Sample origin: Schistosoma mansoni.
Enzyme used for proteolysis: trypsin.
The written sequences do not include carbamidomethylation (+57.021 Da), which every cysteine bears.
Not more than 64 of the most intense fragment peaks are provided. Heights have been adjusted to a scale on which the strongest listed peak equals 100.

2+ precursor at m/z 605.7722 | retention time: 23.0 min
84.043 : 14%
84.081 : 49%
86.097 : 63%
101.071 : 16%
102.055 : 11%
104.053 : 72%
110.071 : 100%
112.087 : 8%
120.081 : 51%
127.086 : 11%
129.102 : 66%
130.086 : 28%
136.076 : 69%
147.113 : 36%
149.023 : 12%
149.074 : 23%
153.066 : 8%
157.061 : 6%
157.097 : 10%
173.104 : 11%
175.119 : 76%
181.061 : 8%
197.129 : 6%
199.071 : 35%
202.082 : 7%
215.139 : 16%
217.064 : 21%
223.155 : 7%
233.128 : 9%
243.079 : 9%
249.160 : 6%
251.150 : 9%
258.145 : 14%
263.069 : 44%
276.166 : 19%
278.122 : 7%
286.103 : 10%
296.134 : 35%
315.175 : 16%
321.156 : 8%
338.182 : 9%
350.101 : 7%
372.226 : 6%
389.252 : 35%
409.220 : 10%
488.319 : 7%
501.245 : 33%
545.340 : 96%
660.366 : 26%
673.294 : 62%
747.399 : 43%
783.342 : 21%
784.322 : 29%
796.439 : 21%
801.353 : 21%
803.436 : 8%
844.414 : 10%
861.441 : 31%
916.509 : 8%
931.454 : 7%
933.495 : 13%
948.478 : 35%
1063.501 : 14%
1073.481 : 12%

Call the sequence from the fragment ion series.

The precursor at m/z 605.7722, charge 2+, has a neutral mass of 1209.530 Da.

From a start of water plus a proton (19.018), the y ions read from the C-terminal end:
y1 175.119: +156.101 = R
y2 276.166: +101.047 = T
y3 389.252: +113.086 = L/I
y4 488.319: +99.067 = V
y5 545.340: +57.021 = G
y6 660.366: +115.026 = D
y7 747.399: +87.033 = S
y8 861.441: +114.042 = N
y9 948.478: +87.037 = S
y10 1063.501: +115.023 = D
The whole peptide (MH+) lies 147.04 above the last y ion, matching M(+15.99)

b series read N-terminus first; origin at a proton (1.007):
b2 263.069: +262.062 = a gap that could be D + M(+15.99), or M + M
b3 350.101: +87.032 = S

The matched sequence, M[+15.9949]DSNSDGVLTR, has a theoretical mass of 1209.530 Da. The mass differences alone cannot distinguish L from I.

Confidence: 99%
Labelled peaks: y5 = 545.340; y1 = 175.119; imm. M = 104.053; imm. L/I = 86.097; b2 = 263.069; y7 = 747.399; y9 = 948.478; y3 = 389.252; b2-CH4SO = 199.071; y8 = 861.441; y6 = 660.366; y2 = 276.166; y10 = 1063.501; b3-CH4SO = 286.103; y8-NH3 = 844.414; imm. R-NH3 = 112.087; y9-NH3 = 931.454; b3 = 350.101; y4 = 488.319; y3-NH3 = 372.226